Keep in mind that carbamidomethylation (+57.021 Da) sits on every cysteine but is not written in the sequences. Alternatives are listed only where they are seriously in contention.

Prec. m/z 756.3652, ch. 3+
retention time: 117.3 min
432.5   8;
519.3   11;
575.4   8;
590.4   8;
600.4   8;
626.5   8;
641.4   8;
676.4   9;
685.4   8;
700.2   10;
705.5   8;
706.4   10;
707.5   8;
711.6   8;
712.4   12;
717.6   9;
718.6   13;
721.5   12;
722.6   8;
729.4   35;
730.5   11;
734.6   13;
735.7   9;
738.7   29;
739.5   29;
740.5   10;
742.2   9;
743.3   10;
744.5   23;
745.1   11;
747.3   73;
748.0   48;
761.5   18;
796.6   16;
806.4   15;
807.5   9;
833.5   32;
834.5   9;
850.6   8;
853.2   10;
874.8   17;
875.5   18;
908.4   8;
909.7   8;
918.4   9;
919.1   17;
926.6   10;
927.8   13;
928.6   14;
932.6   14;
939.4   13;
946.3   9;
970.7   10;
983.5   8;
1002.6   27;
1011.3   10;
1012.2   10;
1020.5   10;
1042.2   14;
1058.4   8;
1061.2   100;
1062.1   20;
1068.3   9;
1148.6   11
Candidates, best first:
* ALSMGDTAPFQSDIDQASSVVK (confident)
Molecular formula: C96H155N25O36S; Calculated mass: 2266.0787 Da; Precursor error: -2.2 ppm; Explained intensity: 39%; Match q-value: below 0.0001; Protein: Leucine-rich repeat-containing protein 16A (CGI_10005776, K1QCS7); Protein's organism: Magallana gigas; Residues whose order the peaks leave open: A1-L2, S3-T7, F10-Q11, S12-D13, D15-Q16, S19-V21
Annotated peaks: y_4+ = 432.5, y_5+ = 519.3, y_6+ = 590.4, b_7+ = 676.4, y_13++ = 712.4, b_8-H2O+ = 729.4, b_8-H2O+ iso1 = 730.5, b_8+ = 747.3, y_15++ = 796.6, y_8+ = 833.5, y_8+ iso1 = 834.5, b_17++ = 874.8, b_18++ = 918.4, y_9+ = 946.3, y_20++ = 1042.2, b_21++ = 1061.2, y_11+ = 1148.6

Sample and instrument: The sample is from Magallana gigas. Sample conditions: material: gill mitochondria; extract: phosphoprotein-enriched mitochondrial proteins. Protease for the digest: trypsin. For these spectra the fragmentation method was CID. MS2 resolution: low (0.5 m/z tolerance).